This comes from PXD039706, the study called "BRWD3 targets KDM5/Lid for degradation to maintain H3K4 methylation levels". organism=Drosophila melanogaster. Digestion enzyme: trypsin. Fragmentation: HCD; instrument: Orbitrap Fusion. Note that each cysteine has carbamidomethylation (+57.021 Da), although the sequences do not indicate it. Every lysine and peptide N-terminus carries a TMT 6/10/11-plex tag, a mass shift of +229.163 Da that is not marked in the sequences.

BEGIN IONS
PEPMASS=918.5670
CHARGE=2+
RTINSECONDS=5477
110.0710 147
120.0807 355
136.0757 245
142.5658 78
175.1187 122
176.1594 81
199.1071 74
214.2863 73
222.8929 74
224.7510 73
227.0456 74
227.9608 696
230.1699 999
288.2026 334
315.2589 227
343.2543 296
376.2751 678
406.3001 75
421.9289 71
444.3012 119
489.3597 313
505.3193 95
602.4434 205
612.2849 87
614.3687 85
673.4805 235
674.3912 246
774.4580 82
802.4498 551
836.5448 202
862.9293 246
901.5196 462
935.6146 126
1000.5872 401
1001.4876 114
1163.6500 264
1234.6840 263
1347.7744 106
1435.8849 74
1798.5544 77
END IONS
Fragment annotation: [(376.28, "y1"), (489.36, "y2"), (602.44, "y3"), (673.48, "y4"), (836.54, "y5"), (935.61, "y6"), (343.25, "b1"), (444.30, "b2"), (674.39, "b4"), (802.45, "b5"), (901.52, "b6"), (1000.59, "b7"), (1163.65, "b8"), (1234.68, "b9"), (1347.77, "b10"), (315.26, "a1"), (774.46, "a5"), (136.08, "Imm-Y"), (230.17, "cleaved tag")]
Candidates, best first: {"LTTEQVVYAIIK": "99%"}
Mods: only the fixed ones; Chemical formula: C80[13C]8H148N16[15N]2O23; Calculated monoisotopic mass: 1835.1174 Da; Source protein: LD23647p (Dmel\CG5787, Q9VK59); Residues: 814-825